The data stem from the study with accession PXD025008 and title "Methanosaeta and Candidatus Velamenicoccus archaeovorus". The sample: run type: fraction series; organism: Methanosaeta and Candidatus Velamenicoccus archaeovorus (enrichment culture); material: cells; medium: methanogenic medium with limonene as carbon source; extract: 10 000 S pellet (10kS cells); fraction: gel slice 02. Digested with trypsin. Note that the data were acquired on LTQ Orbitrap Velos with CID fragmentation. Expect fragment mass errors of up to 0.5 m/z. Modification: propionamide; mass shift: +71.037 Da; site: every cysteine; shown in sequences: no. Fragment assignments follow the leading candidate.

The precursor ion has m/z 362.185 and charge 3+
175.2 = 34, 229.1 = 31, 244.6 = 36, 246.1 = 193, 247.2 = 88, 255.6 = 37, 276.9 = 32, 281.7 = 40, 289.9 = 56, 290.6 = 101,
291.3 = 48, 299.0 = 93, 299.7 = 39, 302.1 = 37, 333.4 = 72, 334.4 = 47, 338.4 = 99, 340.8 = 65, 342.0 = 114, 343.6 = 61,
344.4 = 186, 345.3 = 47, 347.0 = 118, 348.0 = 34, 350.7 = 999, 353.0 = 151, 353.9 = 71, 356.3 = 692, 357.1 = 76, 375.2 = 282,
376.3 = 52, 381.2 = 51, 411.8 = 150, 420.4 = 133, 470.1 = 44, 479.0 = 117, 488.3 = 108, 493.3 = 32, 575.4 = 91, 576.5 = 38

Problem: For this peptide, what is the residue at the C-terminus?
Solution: Arginine, i.e. R.

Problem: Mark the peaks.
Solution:
175.2 y1
246.1 y2
375.2 y3
488.3 y4
575.4 y5
353.0 y6++
479.0 y8++
381.2 b3
255.6 b4++
420.4 b7++
229.1 y2-NH3
290.6 b5-NH3++ or b5-H2O++
376.3 y3 M+1
576.5 y5 M+1

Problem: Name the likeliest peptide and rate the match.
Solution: {"KDHESLEAR": 0.99}